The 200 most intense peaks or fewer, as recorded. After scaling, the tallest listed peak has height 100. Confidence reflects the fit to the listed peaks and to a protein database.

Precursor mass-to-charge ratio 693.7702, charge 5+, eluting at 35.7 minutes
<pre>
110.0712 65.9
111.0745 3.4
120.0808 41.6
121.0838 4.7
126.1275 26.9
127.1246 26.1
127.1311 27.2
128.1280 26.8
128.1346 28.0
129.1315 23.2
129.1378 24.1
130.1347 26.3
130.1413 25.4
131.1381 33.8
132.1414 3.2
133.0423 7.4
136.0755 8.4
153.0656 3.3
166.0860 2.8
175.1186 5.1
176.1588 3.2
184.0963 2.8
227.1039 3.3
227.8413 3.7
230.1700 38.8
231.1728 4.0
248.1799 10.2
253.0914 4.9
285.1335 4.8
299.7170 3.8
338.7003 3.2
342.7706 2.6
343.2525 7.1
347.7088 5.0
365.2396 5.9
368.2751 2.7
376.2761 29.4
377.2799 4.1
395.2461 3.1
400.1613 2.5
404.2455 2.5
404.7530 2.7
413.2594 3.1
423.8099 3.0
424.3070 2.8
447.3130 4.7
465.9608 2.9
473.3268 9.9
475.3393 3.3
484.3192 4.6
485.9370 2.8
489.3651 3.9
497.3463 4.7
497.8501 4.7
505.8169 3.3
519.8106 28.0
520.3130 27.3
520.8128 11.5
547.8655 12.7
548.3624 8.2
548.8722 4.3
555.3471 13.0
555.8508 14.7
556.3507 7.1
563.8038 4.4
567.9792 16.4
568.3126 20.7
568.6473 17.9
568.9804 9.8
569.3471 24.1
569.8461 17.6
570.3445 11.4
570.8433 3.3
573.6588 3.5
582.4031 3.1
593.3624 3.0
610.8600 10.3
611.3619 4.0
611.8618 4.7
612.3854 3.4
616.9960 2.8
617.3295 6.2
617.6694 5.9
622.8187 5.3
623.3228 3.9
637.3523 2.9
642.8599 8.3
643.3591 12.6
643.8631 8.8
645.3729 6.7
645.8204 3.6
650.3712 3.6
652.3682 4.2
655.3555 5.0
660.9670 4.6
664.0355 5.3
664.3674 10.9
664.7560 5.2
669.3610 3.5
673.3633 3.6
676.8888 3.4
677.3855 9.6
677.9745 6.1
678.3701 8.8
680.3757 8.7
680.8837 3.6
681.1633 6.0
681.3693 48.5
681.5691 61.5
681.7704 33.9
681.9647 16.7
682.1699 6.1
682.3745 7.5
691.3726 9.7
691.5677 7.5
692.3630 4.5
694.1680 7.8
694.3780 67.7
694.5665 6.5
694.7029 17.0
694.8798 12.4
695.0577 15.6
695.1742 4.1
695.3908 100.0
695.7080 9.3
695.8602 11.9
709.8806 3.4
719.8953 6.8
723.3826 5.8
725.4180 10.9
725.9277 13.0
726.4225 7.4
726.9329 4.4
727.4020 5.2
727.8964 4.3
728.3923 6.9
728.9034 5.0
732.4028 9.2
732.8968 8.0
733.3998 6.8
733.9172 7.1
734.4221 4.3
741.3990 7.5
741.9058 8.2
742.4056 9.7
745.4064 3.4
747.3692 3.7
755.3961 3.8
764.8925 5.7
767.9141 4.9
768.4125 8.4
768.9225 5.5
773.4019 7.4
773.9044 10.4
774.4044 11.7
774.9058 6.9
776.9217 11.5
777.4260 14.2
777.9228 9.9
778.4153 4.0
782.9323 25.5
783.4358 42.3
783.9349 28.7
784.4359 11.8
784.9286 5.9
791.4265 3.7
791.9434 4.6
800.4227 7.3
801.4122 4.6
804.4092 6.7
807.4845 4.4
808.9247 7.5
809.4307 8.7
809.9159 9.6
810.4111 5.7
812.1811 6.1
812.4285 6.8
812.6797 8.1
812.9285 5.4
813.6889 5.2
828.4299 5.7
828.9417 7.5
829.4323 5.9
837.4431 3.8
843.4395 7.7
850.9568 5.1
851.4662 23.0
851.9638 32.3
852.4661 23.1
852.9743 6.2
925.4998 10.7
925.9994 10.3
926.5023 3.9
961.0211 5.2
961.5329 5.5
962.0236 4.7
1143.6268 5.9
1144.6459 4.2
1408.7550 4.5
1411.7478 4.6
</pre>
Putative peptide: [TMT6plex]-LVRPEVDVM[Oxidation]C[Carbamidomethyl]TAFHDN[Ammonia-loss]EETFLK[TMT6plex]K[TMT6plex] [medium]
Observed mass: 3463.815 Da
Assignments: 110.0712 (immonium H); 111.0745 (immonium H isotope); 120.0808 (immonium F); 121.0838 (immonium F isotope); 126.1275 (reporter); 127.1246 (reporter); 127.1311 (reporter); 128.1280 (reporter); 128.1346 (reporter); 129.1315 (reporter); 129.1378 (reporter); 130.1347 (reporter); 130.1413 (reporter); 131.1381 (reporter); 132.1414 (reporter isotope); 133.0423 (immonium C(cam)); 230.1700 (cleaved tag); 231.1728 (cleaved tag isotope); 299.7170 (b3^2+); 343.2525 (b1); 376.2761 (y1); 377.2799 (y1 isotope); 400.1613 (int FHD); 404.2455 (b5-NH3^2+); 423.8099 (y3^2+); 497.3463 (y4^2+); 497.8501 (y4^2+ isotope); 519.8106 (b7^2+); 520.3130 (b7^2+ isotope); 520.8128 (b7^2+ 2nd isotope); 547.8655 (y5^2+); 548.3624 (y5^2+ isotope); 567.9792 (y10^3+); 568.3126 (y10^3+ isotope); 568.6473 (y10^3+ 2nd isotope); 568.9804 (y10^3+ 3rd isotope); 569.3471 (b8^2+); 569.8461 (b8^2+ isotope); 570.3445 (b8^2+ 2nd isotope); 570.8433 (b8^2+ 3rd isotope); 612.3854 (y6^2+); 616.9960 (y11^3+); 617.3295 (y11^3+ isotope); 617.6694 (y11^3+ 2nd isotope); 642.8599 (b9^2+); 643.3591 (b9^2+ isotope); 643.8631 (b9^2+ 2nd isotope); 725.4180 (y8^2+); 764.8925 (b11-NH3^2+); 773.4019 (b11^2+); 773.9044 (b11^2+ isotope); 774.4044 (b11^2+ 2nd isotope); 774.9058 (b11^2+ 3rd isotope); 782.9323 (y9^2+); 783.4358 (y9^2+ isotope); 783.9349 (y9^2+ 2nd isotope); 784.4359 (y9^2+ 3rd isotope); 800.4227 (b12-NH3^2+); 807.4845 (b5-NH3); 808.9247 (b12^2+); 809.4307 (b12^2+ isotope); 851.4662 (y10^2+); 851.9638 (y10^2+ isotope); 852.4661 (y10^2+ 2nd isotope); 852.9743 (y10^2+ 3rd isotope)

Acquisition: The sample under study is from Homo sapiens. Experimental condition: material: vitreous humor. Peptides were produced with trypsin as the protease. How were the spectra acquired? On Orbitrap Exploris 480, using HCD.